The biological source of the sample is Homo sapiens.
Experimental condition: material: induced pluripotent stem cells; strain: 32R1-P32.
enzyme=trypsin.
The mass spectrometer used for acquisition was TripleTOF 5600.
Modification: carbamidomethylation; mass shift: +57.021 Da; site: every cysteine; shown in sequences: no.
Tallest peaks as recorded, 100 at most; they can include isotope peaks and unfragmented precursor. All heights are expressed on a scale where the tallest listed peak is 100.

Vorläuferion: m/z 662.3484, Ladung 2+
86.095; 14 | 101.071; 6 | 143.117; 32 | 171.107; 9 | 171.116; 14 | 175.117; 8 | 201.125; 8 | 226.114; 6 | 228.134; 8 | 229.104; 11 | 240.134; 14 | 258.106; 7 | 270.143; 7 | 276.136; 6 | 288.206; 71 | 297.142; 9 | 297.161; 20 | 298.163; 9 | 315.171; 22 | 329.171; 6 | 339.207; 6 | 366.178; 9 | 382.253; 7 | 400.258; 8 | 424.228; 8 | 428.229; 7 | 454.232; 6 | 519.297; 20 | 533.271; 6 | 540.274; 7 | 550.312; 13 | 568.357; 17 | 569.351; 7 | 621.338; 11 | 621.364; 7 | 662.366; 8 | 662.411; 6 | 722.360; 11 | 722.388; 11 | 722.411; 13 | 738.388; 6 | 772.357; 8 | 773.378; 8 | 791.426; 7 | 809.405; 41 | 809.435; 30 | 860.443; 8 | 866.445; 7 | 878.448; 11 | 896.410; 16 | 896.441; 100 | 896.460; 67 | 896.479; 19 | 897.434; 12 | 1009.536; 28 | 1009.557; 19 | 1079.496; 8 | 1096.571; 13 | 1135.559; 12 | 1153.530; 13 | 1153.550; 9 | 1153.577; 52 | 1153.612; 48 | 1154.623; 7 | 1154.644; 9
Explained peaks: 175.12 [y1]; 288.21 [y2]; 621.34 [y5]; 722.39 [y6]; 809.41 [y7]; 896.44 [y8]; 1009.54 [y9]; 1096.57 [y10]; 1153.58 [y11]; 171.12 [b2]; 228.13 [b3]; 315.17 [b4]; 533.27 [y4-17]; 878.45 [y8-18]; 540.27 [y10-17^2]; 1135.56 [y11-18]; 297.16 [b4-18]; 143.12 [a2]; 201.13 [SI internal]; 86.10 [L/I immonium]; 298.16 [b4-18 13C]
Proposed sequence: AVGSISSTAFDIR, probability 0.99
Modified residues: none
Chemical formula: C57H94N16O20
Monoisotopic mass: 1322.6830 Da
Backbone bonds with an ion: 9 of 12
Precursor neutral mass: 1322.682 Da
Order not shown by the fragments: A1-V2, A9-D11